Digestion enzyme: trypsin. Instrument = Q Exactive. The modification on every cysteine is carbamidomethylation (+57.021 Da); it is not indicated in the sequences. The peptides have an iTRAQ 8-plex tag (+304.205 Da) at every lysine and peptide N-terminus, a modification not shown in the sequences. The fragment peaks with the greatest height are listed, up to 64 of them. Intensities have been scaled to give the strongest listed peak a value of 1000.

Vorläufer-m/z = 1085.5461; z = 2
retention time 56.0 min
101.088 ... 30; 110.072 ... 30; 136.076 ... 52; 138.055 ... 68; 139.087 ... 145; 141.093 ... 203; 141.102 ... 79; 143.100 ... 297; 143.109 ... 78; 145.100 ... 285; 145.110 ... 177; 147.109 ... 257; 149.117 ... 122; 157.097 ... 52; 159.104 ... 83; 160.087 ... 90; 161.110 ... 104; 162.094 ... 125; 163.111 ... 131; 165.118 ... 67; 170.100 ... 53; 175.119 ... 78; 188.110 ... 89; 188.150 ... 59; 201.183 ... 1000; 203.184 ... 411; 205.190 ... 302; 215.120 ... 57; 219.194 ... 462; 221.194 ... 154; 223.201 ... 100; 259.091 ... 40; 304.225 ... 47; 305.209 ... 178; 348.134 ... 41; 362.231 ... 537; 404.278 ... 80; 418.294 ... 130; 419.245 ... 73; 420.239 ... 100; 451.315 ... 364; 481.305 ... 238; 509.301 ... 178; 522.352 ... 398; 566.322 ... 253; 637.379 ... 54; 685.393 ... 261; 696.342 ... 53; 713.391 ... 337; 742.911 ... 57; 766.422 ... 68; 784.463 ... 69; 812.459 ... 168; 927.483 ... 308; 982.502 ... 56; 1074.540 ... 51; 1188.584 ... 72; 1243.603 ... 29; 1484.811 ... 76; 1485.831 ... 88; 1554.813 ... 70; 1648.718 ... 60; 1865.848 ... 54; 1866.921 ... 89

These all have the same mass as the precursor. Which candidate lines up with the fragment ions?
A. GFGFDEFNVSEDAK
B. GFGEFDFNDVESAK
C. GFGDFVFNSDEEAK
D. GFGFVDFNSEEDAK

Answer: D
Per candidate, the matched b and y ions number 9 for A, 6 for B, 11 for C and 15 for D.

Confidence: 0.99
Peaks accounted for: 362.231 b1+; 522.352 y2+; 451.315 y1+; 713.391 b4+; 927.483 b6+; 685.393 a4+; 566.322 b3+; 481.305 a2+; 509.301 b2+; 305.209 whole tag; 812.459 b5+; 1188.584 b8+; 784.463 a5+; 766.422 y4+; 1648.718 b12+; 982.502 y6+; 637.379 y3+; 1074.540 b7+; 1243.603 y8+